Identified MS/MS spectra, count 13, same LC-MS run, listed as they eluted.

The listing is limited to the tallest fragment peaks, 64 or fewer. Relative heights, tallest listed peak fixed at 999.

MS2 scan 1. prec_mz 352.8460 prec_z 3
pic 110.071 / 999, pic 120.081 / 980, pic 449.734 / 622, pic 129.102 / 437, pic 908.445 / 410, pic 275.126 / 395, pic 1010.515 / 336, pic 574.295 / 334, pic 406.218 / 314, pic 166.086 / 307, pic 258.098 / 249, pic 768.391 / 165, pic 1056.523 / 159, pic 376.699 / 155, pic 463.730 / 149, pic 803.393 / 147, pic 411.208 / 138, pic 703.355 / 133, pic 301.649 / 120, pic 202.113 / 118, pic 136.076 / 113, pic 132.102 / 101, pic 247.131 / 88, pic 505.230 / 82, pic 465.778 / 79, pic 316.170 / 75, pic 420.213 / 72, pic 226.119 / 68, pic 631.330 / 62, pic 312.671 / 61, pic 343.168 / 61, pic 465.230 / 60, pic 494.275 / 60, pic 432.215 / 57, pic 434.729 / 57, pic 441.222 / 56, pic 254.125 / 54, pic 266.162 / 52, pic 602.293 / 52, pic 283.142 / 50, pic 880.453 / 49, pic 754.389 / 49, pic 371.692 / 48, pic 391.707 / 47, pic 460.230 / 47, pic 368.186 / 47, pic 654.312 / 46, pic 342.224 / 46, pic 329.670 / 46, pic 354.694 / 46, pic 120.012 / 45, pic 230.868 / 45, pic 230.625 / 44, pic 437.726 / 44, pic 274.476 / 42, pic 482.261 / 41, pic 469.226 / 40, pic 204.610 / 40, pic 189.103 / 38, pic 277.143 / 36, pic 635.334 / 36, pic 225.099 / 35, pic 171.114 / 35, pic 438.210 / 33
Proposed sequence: HHKGDKTSF - firm
Cleavages seen: 7 of 8 | Observed mass: 1055.516 Da
Peak labels: {"166.086": "y1", "482.261": "y4", "654.312": "y6", "391.707": "y7++", "460.230": "y8++", "275.126": "b2", "202.113": "b3++", "230.625": "b4++", "703.355": "b6", "465.230": "y4-NH3", "247.131": "a2", "1056.523": "precursor", "438.210": "HKGD internal", "110.071": "immonium H", "120.081": "immonium F"}

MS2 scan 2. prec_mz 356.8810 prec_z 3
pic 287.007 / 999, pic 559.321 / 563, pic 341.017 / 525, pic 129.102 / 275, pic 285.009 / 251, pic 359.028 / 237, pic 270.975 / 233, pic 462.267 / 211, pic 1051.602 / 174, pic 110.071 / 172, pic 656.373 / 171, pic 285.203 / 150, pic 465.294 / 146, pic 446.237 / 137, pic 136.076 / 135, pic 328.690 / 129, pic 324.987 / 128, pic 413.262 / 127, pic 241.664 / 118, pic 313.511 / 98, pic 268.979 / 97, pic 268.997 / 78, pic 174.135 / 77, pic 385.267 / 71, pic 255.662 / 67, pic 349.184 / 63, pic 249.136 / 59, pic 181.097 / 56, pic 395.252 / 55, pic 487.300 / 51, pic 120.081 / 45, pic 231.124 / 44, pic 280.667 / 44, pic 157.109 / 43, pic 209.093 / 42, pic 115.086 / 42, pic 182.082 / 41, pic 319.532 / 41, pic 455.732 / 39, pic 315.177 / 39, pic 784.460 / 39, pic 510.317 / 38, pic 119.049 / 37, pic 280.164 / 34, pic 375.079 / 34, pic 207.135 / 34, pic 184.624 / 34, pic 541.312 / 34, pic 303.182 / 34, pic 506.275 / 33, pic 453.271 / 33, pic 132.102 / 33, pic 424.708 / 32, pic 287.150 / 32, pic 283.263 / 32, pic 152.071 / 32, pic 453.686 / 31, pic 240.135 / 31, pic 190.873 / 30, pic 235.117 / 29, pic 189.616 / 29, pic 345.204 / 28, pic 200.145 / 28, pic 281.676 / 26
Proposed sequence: RKQPPSSRL - firm
Cleavages seen: 5 of 8 | Observed mass: 1067.621 Da
Peak labels: {"132.102": "y1", "462.267": "y4", "559.321": "y5", "280.164": "y5++", "656.373": "y6", "328.690": "y6++", "285.203": "b2", "413.262": "b3", "207.135": "b3++", "510.317": "b4", "255.662": "b4++", "541.312": "y5-H2O", "395.252": "b3-H2O", "385.267": "a3"}

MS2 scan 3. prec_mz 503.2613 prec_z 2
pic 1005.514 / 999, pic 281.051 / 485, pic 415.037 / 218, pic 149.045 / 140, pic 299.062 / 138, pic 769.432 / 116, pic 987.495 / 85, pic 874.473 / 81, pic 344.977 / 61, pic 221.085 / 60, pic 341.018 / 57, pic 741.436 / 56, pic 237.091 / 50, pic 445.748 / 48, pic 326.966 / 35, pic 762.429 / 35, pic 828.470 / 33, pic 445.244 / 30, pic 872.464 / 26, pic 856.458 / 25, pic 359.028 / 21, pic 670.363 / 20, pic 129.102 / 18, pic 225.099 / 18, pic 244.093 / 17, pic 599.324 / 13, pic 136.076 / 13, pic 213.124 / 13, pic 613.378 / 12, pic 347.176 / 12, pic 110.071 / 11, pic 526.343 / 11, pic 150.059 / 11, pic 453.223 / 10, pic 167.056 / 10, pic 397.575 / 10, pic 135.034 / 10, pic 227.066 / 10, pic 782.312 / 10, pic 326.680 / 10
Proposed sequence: DQARKAVSM - good
Cleavages seen: 6 of 8 | Observed mass: 1004.508 Da
Peak labels: {"150.059": "y1", "237.091": "y2", "762.429": "y7", "445.748": "y8++", "244.093": "b2", "599.324": "b5", "670.363": "b6", "769.432": "b7", "856.458": "b8", "227.066": "b2-NH3", "453.223": "b4-H2O", "326.680": "b6-H2O++", "741.436": "a7", "828.470": "a8", "1005.514": "precursor"}

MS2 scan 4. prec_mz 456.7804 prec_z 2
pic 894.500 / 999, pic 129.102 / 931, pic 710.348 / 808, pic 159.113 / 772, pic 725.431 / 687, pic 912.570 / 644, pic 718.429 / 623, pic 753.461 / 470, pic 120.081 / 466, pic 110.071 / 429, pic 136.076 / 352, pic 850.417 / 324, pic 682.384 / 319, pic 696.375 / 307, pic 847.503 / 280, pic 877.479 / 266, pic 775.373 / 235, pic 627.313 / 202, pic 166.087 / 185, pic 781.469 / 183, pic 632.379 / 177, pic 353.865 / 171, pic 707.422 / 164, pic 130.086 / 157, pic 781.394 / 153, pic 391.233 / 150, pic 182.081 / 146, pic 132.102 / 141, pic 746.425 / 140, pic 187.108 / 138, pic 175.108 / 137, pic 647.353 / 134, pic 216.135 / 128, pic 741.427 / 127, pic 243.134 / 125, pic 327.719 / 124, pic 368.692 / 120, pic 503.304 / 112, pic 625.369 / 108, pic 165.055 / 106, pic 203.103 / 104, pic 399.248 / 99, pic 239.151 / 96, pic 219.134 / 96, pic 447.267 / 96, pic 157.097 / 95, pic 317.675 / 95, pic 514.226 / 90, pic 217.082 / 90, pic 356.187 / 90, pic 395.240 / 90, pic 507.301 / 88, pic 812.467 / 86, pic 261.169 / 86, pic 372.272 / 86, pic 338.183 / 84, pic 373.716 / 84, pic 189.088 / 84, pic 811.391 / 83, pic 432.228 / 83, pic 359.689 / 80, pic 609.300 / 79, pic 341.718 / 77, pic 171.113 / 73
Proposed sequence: KKAPAEGVL - good
Cleavages seen: 3 of 8 | Observed mass: 911.546 Da
Peak labels: {"132.102": "y1", "625.369": "b6", "682.384": "b7", "781.469": "b8", "391.233": "b8++", "753.461": "a8"}

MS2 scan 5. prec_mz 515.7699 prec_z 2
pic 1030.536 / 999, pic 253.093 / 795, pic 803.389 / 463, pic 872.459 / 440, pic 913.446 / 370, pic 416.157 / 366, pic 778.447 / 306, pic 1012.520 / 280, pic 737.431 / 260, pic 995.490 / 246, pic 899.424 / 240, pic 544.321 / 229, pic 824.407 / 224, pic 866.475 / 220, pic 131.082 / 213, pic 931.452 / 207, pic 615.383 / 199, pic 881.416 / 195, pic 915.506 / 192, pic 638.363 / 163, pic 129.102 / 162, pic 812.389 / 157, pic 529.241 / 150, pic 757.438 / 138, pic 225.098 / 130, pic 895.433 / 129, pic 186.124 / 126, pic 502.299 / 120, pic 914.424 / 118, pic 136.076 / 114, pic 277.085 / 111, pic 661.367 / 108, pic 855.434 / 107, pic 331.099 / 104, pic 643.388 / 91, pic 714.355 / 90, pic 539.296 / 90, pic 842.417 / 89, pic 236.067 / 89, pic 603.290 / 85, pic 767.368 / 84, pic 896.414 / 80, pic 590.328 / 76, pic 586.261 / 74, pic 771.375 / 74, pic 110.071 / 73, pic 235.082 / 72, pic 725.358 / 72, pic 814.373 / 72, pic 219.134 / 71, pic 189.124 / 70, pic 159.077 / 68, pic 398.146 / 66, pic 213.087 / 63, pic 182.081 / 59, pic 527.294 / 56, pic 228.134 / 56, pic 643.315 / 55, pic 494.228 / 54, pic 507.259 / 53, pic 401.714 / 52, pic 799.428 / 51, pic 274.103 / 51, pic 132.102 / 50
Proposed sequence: DHYLGKQAV - firm
Cleavages seen: 8 of 8 | Observed mass: 1029.525 Da
Peak labels: {"189.124": "y2", "502.299": "y5", "615.383": "y6", "778.447": "y7", "915.506": "y8", "253.093": "b2", "416.157": "b3", "529.241": "b4", "586.261": "b5", "714.355": "b6", "842.417": "b7", "913.446": "b8", "235.082": "b2-H2O", "398.146": "b3-H2O", "824.407": "b7-H2O", "225.098": "a2", "507.259": "precursor-NH3++", "1030.536": "precursor", "110.071": "immonium H", "136.076": "immonium Y"}

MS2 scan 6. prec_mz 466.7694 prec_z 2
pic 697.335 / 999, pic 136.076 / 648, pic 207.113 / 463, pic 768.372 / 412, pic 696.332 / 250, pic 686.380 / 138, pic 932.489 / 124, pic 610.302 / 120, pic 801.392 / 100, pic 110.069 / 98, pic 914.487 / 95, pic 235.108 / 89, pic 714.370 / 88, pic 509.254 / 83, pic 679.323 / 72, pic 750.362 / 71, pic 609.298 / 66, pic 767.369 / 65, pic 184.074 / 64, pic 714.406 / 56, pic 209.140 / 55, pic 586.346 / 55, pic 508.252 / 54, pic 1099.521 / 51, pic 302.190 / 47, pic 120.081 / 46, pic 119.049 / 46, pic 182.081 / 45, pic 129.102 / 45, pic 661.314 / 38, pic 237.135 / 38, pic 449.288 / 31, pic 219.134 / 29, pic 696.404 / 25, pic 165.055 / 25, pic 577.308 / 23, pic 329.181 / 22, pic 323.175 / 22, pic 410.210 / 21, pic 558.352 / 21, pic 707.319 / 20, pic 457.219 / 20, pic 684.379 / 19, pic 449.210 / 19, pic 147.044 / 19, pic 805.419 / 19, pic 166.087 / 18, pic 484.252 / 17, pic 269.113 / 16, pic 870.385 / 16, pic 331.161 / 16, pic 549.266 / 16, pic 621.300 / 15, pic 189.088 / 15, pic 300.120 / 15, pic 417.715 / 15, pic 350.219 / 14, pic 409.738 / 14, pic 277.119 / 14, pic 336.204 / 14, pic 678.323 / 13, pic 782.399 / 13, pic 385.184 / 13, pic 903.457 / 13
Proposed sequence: HVVIHQSL - good
Cleavages seen: 5 of 7 | Observed mass: 931.524 Da
Peak labels: {"219.134": "y2", "484.252": "y4", "696.404": "y6", "237.135": "b2", "336.204": "b3", "449.288": "b4", "586.346": "b5", "714.406": "b6", "329.181": "y3-H2O", "209.140": "a2", "558.352": "a5", "110.069": "immonium H"}

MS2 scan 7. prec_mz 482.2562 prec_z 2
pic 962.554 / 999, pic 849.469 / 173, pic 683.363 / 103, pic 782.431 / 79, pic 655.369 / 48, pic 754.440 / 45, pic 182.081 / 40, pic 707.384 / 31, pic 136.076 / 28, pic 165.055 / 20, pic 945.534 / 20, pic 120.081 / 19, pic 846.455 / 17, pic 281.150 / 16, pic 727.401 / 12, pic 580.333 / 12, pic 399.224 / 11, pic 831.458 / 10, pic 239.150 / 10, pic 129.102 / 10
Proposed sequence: GKGHFGVVY - good
Cleavages seen: 2 of 8 | Observed mass: 962.498 Da
Peak labels: {"182.081": "y1", "281.150": "y2", "683.363": "b7", "782.431": "b8", "655.369": "a7", "754.440": "a8", "120.081": "immonium F", "136.076": "immonium Y"}

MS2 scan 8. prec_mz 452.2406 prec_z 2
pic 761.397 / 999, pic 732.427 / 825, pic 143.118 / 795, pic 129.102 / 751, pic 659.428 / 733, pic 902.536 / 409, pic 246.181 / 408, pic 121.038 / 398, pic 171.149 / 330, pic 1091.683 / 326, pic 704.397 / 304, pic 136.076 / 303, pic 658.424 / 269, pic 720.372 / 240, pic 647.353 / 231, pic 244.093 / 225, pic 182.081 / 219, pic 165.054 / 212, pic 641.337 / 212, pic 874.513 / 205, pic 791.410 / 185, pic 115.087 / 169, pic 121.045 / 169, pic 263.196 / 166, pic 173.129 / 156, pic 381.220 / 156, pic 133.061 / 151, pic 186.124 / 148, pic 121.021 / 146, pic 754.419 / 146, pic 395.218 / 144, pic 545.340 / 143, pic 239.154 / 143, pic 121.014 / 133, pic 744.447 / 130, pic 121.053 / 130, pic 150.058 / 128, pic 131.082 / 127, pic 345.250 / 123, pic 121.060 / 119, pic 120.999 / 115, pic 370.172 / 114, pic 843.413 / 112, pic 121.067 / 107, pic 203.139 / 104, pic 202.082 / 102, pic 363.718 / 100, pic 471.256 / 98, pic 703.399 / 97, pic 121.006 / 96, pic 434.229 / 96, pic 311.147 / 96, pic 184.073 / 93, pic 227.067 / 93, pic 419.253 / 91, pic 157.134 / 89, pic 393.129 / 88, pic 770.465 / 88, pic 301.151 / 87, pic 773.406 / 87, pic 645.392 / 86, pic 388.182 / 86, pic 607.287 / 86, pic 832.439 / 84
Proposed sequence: AANVRELM - good
Cleavages seen: 5 of 7 | Observed mass: 902.467 Da
Peak labels: {"150.058": "y1", "647.353": "y5", "761.397": "y6", "832.439": "y7", "641.337": "b6", "754.419": "b7", "115.087": "a2"}

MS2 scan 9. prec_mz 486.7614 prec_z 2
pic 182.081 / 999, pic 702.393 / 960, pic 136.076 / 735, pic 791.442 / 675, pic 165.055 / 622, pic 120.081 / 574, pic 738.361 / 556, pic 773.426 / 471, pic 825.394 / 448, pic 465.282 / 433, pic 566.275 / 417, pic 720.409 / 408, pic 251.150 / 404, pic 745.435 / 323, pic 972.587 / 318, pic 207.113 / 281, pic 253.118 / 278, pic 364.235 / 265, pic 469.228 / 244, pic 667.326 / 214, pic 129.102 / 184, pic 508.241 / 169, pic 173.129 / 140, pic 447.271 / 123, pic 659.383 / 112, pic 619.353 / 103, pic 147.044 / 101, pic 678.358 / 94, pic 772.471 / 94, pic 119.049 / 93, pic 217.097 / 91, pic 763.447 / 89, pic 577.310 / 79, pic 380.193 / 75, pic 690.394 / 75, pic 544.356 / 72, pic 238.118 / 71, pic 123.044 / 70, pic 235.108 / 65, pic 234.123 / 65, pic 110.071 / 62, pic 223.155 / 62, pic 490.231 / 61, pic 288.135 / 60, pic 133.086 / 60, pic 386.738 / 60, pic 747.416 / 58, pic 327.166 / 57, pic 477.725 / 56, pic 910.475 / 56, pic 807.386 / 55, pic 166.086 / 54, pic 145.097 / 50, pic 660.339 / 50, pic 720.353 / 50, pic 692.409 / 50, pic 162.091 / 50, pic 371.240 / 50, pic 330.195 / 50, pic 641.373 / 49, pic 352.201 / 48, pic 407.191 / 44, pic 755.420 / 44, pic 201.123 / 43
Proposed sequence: LHITPGTAY - firm
Cleavages seen: 6 of 8 | Observed mass: 971.508 Da
Peak labels: {"182.081": "y1", "253.118": "y2", "508.241": "y5", "251.150": "b2", "364.235": "b3", "465.282": "b4", "619.353": "b6", "720.409": "b7", "791.442": "b8", "235.108": "y2-H2O", "490.231": "y5-H2O", "447.271": "b4-H2O", "702.393": "b7-H2O", "773.426": "b8-H2O", "223.155": "a2", "692.409": "a7", "763.447": "a8", "327.166": "PGTA internal", "352.201": "HIT internal", "110.071": "immonium H", "136.076": "immonium Y"}

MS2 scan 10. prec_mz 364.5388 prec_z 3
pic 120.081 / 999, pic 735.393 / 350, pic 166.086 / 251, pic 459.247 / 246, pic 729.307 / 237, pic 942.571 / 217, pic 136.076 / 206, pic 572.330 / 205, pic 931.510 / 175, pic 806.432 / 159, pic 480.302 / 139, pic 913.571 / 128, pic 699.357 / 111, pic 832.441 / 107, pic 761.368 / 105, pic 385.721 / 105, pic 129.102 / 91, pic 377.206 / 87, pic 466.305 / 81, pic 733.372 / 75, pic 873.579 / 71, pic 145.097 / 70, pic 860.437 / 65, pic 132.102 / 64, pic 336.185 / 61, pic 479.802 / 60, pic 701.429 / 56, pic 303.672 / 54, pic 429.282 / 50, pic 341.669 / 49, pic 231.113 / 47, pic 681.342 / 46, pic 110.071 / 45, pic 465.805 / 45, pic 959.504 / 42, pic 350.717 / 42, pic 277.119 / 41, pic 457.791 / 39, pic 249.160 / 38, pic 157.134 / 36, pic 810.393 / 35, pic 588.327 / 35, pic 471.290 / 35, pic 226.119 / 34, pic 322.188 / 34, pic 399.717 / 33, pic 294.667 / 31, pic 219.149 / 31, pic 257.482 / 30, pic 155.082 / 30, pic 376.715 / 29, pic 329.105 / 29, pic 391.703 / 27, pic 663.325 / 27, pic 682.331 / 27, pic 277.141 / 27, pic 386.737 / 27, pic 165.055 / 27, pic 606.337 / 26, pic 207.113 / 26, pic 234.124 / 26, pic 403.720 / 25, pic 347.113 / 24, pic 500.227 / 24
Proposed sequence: LATAYIHRF - firm
Cleavages seen: 6 of 8 | Observed mass: 1090.595 Da
Peak labels: {"166.086": "y1", "322.188": "y2", "459.247": "y3", "572.330": "y4", "735.393": "y5", "806.432": "y6", "403.720": "y6++", "157.134": "a2", "110.071": "immonium H", "120.081": "immonium F", "136.076": "immonium Y"}

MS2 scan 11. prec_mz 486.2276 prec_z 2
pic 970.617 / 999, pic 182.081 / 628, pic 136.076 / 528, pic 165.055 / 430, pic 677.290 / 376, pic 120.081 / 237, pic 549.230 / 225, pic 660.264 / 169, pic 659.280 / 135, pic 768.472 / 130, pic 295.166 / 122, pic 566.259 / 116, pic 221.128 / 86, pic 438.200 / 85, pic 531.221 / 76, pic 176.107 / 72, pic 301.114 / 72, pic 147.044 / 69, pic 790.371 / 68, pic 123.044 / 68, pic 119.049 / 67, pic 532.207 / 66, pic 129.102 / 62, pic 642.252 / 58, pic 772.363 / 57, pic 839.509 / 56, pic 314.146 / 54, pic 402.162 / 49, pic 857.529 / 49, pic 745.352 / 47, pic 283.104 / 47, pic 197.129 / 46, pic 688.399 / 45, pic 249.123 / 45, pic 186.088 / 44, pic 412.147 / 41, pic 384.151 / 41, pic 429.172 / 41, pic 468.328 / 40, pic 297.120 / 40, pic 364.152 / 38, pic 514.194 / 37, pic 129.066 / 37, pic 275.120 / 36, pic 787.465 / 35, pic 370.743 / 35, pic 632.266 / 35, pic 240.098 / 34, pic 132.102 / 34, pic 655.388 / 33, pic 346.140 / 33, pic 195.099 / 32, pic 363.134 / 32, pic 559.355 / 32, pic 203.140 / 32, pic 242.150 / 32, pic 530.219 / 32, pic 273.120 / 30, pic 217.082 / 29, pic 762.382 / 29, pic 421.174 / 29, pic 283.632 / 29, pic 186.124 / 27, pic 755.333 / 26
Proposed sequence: QGSFQELY - good; or QGSFEQLY - speculative
Cleavages seen: 4 of 7 | Observed mass: 970.441 Da
Peak labels (best match): {"182.081": "y1", "295.166": "y2", "186.088": "b2", "273.120": "b3", "677.290": "b6", "790.371": "b7", "531.221": "b5-NH3", "659.280": "b6-H2O", "660.264": "b6-NH3", "772.363": "b7-H2O", "762.382": "a7", "120.081": "immonium F", "136.076": "immonium Y"}

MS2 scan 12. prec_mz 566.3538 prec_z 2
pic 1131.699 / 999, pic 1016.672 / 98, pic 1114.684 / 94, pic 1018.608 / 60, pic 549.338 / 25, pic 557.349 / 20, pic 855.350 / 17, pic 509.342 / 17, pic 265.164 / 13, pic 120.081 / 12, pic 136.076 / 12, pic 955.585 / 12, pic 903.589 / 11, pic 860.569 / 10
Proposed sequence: DRIKRAFLI - good
Cleavages seen: 2 of 8 | Observed mass: 1130.693 Da
Peak labels: {"860.569": "y7", "1016.672": "y8", "557.349": "precursor-H2O++", "1131.699": "precursor", "120.081": "immonium F"}

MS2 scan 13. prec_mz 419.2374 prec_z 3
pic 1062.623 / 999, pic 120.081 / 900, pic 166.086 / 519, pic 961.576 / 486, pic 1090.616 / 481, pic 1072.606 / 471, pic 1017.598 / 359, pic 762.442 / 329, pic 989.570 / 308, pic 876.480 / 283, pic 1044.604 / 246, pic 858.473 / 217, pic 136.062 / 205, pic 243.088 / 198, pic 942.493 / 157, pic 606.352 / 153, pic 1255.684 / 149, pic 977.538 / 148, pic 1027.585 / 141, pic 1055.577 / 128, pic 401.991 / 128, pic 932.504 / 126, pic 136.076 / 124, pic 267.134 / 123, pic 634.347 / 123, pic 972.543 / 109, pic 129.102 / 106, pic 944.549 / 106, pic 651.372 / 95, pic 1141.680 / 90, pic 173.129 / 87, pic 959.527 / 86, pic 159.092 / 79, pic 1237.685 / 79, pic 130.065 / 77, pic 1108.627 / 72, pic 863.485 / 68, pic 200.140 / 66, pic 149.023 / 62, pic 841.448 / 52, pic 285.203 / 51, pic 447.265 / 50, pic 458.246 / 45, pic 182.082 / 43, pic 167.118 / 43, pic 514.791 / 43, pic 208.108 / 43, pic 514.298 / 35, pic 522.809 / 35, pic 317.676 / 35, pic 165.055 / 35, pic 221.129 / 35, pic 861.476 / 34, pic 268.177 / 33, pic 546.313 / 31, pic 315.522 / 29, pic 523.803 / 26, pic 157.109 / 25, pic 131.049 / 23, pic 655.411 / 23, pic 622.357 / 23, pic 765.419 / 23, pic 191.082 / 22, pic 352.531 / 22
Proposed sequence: RKYWKNLTF - firm
Cleavages seen: 6 of 8 | Observed mass: 1254.690 Da
Peak labels: {"166.086": "y1", "267.134": "y2", "622.357": "y5", "285.203": "b2", "634.347": "b4", "317.676": "b4++", "762.442": "b5", "876.480": "b6", "989.570": "b7", "1090.616": "b8", "268.177": "b2-NH3", "858.473": "b6-H2O", "972.543": "b7-NH3", "1072.606": "b8-H2O", "606.352": "a4", "961.576": "a7", "1062.623": "a8", "120.081": "immonium F", "136.076": "immonium Y", "159.092": "immonium W"}

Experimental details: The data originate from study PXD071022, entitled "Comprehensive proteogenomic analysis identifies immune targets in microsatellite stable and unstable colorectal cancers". The sample was prepared from Homo sapiens. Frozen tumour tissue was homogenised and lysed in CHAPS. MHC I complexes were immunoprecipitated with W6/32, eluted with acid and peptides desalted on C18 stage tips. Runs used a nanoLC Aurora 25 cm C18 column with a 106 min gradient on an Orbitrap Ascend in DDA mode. Conditions of this sample: material: primary tumor tissue (colon); clinical group: colorectal adenocarcinoma; extract: HLA class I peptides (W6/32 immunoprecipitation). Was there a digestion step? No, the peptides were measured without protease treatment. Spectra were acquired on Orbitrap Ascend.